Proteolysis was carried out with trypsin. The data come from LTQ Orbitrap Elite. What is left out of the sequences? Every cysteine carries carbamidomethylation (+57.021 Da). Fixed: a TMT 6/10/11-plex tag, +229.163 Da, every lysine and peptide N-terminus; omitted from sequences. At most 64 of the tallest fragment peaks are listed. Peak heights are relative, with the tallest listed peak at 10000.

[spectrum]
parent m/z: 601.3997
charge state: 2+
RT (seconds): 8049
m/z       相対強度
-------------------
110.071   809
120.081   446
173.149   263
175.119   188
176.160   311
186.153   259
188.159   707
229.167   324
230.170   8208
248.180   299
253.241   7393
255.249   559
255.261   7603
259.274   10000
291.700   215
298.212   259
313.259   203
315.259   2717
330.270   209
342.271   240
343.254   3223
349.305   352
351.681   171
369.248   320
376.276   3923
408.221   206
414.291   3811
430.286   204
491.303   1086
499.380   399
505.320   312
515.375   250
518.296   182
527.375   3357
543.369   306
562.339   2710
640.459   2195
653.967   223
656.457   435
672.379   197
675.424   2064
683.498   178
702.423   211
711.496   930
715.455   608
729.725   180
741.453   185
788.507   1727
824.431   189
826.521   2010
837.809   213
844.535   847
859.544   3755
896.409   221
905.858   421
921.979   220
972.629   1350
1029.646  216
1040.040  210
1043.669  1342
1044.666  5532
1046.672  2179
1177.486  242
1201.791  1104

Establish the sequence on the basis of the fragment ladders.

For the precursor at m/z 601.3997 in charge state 2+, the neutral mass is 1200.785 Da.

y ions, from the C-terminus, starting at water plus a proton (19.018):
y1 376.276: +357.258 = K(+229.16)
y2 491.303: +115.027 = D
y3 562.339: +71.036 = A
y4 675.424: +113.085 = L/I
y5 788.507: +113.083 = L/I
y6 859.544: +71.037 = A
Delta (MH+ - last y): 342.25 = L/I with the terminal +229.16

We read the b series from the N-terminus, starting from a proton (1.007):
b1 343.254: +342.247 = L/I with the terminal +229.16
b2 414.291: +71.037 = A
b3 527.375: +113.084 = L/I
b4 640.459: +113.084 = L/I
b5 711.496: +71.037 = A
b6 826.521: +115.025 = D
What is left from the last b ion to MH+ less water: 357.26 = K(+229.16)

The matched peptide reads IALLADK and has a calculated mass of 1200.785 Da. The mass differences alone cannot distinguish L from I.

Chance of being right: 99%
Explained peaks: {"whole tag": 230.170, "ALL internal": 298.212, "a1": 315.259, "b1": 343.254, "ALLA internal": 369.248, "y1": 376.276, "b2": 414.291, "y2": 491.303, "a3": 499.380, "b3": 527.375, "y3": 562.339, "b4": 640.459, "y4": 675.424, "a5": 683.498, "b5": 711.496, "y5": 788.507, "b6": 826.521, "y6": 859.544, "p": 1201.791}